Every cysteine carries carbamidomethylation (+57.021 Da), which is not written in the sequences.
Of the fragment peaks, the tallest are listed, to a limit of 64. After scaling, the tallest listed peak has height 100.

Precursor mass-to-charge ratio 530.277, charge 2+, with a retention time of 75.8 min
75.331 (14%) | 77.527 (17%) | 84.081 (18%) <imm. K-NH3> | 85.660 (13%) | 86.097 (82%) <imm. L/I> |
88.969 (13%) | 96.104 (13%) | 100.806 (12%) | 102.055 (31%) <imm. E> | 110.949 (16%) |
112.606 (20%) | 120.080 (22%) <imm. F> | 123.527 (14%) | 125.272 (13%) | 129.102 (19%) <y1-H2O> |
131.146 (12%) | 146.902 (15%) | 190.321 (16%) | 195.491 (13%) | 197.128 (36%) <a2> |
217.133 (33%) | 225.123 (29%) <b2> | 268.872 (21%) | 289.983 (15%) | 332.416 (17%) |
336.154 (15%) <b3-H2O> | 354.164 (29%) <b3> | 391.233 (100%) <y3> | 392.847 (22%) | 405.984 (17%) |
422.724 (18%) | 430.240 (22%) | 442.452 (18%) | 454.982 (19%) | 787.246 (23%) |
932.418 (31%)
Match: [Gln->pyro-Glu]-QIEAPFPFK (prob. 0.80)
Measured neutral mass: 1058.539 Da

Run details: Species of origin: Schistosoma mansoni. Sample conditions: material: esophageal fragment of adult worm; time: adult, 45 days after mouse infection. The protein sample was treated with trypsin for digestion. The measurements were made on Q Exactive HF.